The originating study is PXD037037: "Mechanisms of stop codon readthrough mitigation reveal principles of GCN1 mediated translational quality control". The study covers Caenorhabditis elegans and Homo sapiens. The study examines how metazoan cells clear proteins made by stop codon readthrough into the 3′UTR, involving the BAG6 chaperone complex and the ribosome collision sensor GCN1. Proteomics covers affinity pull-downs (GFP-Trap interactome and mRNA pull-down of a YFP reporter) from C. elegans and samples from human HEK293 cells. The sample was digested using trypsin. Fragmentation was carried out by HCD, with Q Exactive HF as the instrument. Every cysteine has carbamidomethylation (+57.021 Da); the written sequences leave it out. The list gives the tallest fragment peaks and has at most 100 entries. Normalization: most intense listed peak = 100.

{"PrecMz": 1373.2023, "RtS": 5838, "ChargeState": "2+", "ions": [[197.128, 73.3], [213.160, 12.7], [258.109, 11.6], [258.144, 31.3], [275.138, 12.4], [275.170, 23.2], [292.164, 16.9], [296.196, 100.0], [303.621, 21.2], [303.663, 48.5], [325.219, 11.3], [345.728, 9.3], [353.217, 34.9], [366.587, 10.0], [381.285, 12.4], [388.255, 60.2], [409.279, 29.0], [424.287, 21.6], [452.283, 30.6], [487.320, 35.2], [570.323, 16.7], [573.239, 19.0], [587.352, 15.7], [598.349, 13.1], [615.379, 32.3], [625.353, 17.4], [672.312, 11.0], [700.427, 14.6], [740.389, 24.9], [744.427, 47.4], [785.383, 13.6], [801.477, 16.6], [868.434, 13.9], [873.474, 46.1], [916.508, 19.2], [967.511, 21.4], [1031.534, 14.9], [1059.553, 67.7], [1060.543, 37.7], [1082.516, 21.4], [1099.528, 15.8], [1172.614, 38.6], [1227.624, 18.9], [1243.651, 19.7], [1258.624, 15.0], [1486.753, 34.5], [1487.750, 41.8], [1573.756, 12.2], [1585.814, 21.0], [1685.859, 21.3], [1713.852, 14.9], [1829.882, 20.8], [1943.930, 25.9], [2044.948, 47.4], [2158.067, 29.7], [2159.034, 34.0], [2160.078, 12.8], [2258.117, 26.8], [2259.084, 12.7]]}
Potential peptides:
1) YKPVVLTDDQVDQALWEEQVLQK isolated at M+1 (prob. 0.50)
2) YKPVVLTDDQ[+0.9840]VDQALWEEQVLQK (prob. 0.35)
3) YKPVVLTDDQVDQ[+0.9840]ALWEEQVLQK (prob. 0.05)
From protein: Mitochondrial import inner membrane translocase subunit Tim29 (TIMM29, Q9BSF4)
Location: 217-239
Organism: Homo sapiens
Measured neutral mass: 2744.390 Da (M+1 peak)
Fragment assignments (first sequence): 275.170 (y2), 388.255 (y3), 487.320 (y4), 615.379 (y5), 744.427 (y6), 873.474 (y7), 1059.553 (y8), 1172.614 (y9), 1243.651 (y10), 1486.753 (y12), 1585.814 (y13), 1713.852 (y14), 1943.930 (y16), 2044.948 (y17), 2158.067 (y18), 292.164 (b2), 587.352 (b5), 700.427 (b6), 801.477 (b7), 916.508 (b8), 1031.534 (b9), 1685.859 (b15), 2258.117 (b19), 258.144 (y2-17), 598.349 (y5-17), 275.138 (b2-17), 570.323 (b5-17), 197.128 (int(PV)), 213.160 (int(VL)), 296.196 (int(PVV)), 325.219 (int(KPV)), 409.279 (int(PVVL)), 424.287 (int(KPVV)), 625.353 (int(PVVLTD)), 1487.750 (y12 M+1)